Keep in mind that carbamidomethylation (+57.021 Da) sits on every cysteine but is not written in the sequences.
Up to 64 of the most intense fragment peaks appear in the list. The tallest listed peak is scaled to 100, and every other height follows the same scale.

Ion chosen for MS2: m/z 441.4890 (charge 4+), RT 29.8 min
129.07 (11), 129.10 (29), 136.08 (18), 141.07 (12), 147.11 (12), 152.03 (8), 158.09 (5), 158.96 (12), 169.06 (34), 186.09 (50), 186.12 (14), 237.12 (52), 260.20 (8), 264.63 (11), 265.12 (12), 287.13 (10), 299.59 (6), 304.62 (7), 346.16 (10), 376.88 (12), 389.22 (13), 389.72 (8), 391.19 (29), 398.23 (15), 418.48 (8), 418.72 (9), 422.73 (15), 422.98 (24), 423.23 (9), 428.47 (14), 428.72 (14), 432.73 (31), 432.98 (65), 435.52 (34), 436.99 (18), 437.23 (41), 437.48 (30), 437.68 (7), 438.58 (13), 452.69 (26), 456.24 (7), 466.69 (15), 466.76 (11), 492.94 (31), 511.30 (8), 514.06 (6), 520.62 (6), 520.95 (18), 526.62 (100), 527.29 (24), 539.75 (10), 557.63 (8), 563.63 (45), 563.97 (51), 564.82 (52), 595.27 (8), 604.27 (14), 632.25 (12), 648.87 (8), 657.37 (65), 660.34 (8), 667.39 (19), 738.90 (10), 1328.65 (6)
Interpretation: GQTYGKPVHQGVNHLK
Reliability: 0.99
PTMs: none | Precursor error: -0.3 ppm | Intensity explained: 52% | Bond coverage: 10 of 15 | Measured neutral mass: 1761.927 Da
Assigned peaks:
129.10 y1-H2O
136.08 imm Y
147.11 y1
158.09 a2
169.06 b2-NH3
186.09 b2
186.12 internal GK
237.12 internal TY-CO
260.20 y2
265.12 internal TY
287.13 b3
376.88 y10 3+
389.72 y7-NH3 2+
398.23 y7 2+
436.99 precursor-H2O 4+
437.23 precursor-NH3 4+
437.48 precursor-NH3 4+ isotope
438.58 y12 3+
466.76 y8 2+
492.94 y13 3+
511.30 y4
526.62 y14 3+
564.82 y10 2+
657.37 y12 2+
667.39 y6
738.90 y13 2+

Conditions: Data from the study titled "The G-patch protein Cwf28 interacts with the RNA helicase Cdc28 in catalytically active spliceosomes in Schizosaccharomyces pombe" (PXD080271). The sample analysed here came from Schizosaccharomyces pombe. Digestion was done with trypsin. Mass spectrometer LTQ Orbitrap Elite, fragmentation HCD.